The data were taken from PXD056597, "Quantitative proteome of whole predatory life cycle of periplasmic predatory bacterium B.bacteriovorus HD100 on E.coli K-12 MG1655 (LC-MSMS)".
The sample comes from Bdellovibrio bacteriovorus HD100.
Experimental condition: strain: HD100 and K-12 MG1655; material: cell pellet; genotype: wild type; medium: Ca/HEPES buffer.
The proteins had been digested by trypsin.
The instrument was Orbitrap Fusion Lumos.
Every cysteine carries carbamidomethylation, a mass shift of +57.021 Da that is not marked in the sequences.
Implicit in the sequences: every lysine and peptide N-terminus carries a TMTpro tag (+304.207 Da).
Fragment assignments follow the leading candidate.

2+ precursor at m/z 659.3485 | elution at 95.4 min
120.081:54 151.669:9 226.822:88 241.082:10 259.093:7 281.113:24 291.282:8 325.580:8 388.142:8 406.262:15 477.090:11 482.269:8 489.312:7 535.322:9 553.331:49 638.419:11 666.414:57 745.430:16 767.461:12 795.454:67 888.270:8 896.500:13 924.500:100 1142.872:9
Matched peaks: y2 +FD at 281.113; b1 +T at 406.262; b2 +F at 553.331; b3 +L at 666.414; b4 +E at 795.454; b5 +E at 924.500; b2-H2O at 535.322; a3 at 638.419; a4 at 767.461; a5 at 896.500; internal EE-H2O at 241.082; internal EE at 259.093; immonium F at 120.081
Shortlist:
#1 TFLEELFD (confident)
Monoisotopic mass: 1316.6825 Da
Precursor error: -0.0 ppm
Explained intensity: 71%
Protein: Transcription factor zinc-finger domain-containing protein (Bd3657, Q6MH95)
Protein positions: 98-105
Order not shown by the fragments: F7-D8